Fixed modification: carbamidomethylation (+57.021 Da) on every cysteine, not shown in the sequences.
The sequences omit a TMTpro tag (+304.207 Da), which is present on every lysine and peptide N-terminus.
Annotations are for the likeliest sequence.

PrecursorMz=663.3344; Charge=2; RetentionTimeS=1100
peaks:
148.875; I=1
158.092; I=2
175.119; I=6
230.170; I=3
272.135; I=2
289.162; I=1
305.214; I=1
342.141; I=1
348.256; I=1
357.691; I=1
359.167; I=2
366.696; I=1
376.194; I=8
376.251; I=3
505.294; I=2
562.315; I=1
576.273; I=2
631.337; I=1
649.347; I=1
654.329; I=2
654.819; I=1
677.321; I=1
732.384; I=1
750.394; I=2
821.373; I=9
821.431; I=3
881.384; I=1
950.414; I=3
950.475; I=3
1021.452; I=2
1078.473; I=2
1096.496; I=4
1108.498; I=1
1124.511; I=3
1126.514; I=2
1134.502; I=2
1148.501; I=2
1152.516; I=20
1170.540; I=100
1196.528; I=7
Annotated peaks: 175.119: y1 +R | 289.162: y2 +N | 376.194: y3 +S | 576.273: y5 +AE | 677.321: y6 +T | 821.373: y8 +GS | 950.414: y9 +E | 376.251: b1 +A | 505.294: b2 +E | 562.315: b3 +G | 649.347: b4 +S | 750.394: b5 +T | 821.431: b6 +A | 950.475: b7 +E | 158.092: y1-NH3 | 272.135: y2-NH3 | 359.167: y3-NH3 | 631.337: b4-H2O | 732.384: b5-H2O | 348.256: a1 | 654.329: p-H2O++ | 654.819: p-NH3++ | 305.214: intact tag
Candidate sequences:
  AEGSTAESNR (0.99)
Mods: only the fixed ones; Matched intensity: 27%; Backbone bonds with an ion: 9 of 9; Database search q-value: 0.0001; Protein: Angiotensin-converting enzyme (Ace, P09470); Residues the ladder does not order: none

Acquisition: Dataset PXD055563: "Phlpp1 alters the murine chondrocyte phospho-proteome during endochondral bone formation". The sample originates from Mus musculus. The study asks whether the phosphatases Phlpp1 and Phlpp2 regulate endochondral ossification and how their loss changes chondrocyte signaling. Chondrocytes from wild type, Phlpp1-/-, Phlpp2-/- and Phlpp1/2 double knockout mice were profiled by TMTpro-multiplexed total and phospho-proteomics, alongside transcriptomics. Experimental condition: material: chondrocytes; extract: total protein (unenriched); fraction: 07. enzyme=trypsin. The instrument was Orbitrap Fusion Lumos.